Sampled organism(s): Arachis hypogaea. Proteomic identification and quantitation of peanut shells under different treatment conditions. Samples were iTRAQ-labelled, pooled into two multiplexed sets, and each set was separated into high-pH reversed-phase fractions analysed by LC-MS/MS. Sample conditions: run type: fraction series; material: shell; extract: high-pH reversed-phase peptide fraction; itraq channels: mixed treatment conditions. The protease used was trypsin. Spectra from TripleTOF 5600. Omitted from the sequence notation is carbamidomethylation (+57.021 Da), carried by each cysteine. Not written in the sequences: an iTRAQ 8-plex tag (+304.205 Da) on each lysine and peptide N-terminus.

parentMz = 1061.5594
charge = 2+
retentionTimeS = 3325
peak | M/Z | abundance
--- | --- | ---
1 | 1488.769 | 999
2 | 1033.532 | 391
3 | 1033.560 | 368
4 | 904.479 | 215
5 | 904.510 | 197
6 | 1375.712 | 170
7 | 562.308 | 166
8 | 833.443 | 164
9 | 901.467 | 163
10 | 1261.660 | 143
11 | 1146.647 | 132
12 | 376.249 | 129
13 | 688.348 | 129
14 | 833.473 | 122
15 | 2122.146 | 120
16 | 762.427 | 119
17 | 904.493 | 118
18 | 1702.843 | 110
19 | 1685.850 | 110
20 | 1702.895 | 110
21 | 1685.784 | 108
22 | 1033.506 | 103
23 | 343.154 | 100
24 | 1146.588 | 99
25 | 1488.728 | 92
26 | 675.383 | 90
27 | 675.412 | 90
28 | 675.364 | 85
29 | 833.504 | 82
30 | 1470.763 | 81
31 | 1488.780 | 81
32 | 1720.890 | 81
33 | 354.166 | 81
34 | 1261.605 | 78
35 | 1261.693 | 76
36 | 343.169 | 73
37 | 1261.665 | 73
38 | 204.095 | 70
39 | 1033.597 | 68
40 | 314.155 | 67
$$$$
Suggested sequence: AGELSAAELDNLMTVVAN (very strong)
Modified residues: only the fixed ones
Elemental formula: C83[13C]7H152N23[15N]O32S
Precursor mass error: +5.3 ppm
Explained intensity: 34%
Backbone bonds with an ion: 12 of 17
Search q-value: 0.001
Stretches of unproven order: G2-E3, L4-S5, M13-T14, A17-N18
Peak identities: 204.095 y2, 376.249 b1, 562.308 b3, 762.427 b5, 833.473 b6, 904.510 b7, 1033.560 b8, 1146.647 b9, 1261.660 b10, 1375.712 b11, 1470.763 b12-H2O, 1488.780 b12, 1702.843 b14-H2O, 1720.890 b14